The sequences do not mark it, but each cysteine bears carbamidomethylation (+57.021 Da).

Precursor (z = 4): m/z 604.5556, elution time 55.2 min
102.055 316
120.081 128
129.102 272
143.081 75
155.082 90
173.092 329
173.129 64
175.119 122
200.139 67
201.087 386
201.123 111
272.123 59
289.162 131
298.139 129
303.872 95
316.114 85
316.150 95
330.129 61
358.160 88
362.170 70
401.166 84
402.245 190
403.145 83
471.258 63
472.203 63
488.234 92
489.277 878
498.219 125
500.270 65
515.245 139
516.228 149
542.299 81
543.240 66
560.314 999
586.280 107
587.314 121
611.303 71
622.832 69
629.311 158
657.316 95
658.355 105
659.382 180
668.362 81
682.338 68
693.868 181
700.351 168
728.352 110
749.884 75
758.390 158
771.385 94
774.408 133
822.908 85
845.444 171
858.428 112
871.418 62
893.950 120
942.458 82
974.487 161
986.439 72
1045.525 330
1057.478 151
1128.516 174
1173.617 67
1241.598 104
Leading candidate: AEDSLLAAEEAAAKAEADVASLNR (99%)
Modified residues: none | Theoretical neutral mass: 2414.1925 Da | Mass error: +0.3 ppm | Intensity explained: 76% | Bonds covered: 22 of 23 | Protein's organism: Homo sapiens | Measured neutral mass: 2414.193 Da
Fragment annotation:
m/z 175.119: y1
m/z 289.162: y2
m/z 402.245: y3
m/z 489.277: y4
m/z 560.314: y5
m/z 659.382: y6
m/z 774.408: y7
m/z 845.444: y8
m/z 974.487: y9
m/z 1045.525: y10
m/z 1173.617: y11
m/z 587.314: y11^2
m/z 622.832: y12^2
m/z 658.355: y13^2
m/z 693.868: y14^2
m/z 758.390: y15^2
m/z 822.908: y16^2
m/z 858.428: y17^2
m/z 893.950: y18^2
m/z 201.087: b2
m/z 316.114: b3
m/z 403.145: b4
m/z 516.228: b5
m/z 629.311: b6
m/z 700.351: b7
m/z 771.385: b8
m/z 542.299: y5-18
m/z 498.219: b5-18
m/z 611.303: b6-18
m/z 682.338: b7-18
m/z 173.092: a2
m/z 488.234: a5
m/z 143.081: AA internal
m/z 173.129: SL-28 internal
m/z 200.139: AK internal
m/z 201.123: SL internal
m/z 272.123: AAE internal
m/z 298.139: DSL-18 internal
m/z 316.150: DSL internal
m/z 330.129: AEE internal
m/z 401.166: AAEE internal
m/z 102.055: imm E

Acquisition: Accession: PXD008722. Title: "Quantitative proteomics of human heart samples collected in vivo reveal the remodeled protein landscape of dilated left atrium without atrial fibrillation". The specimen is from Homo sapiens. The sample: material: right atrium biopsy; clinical group: mitral valve regurgitation; fraction: 1. Digestion enzyme: trypsin. Mass spectrometer: Q Exactive. Fragmentation method: HCD.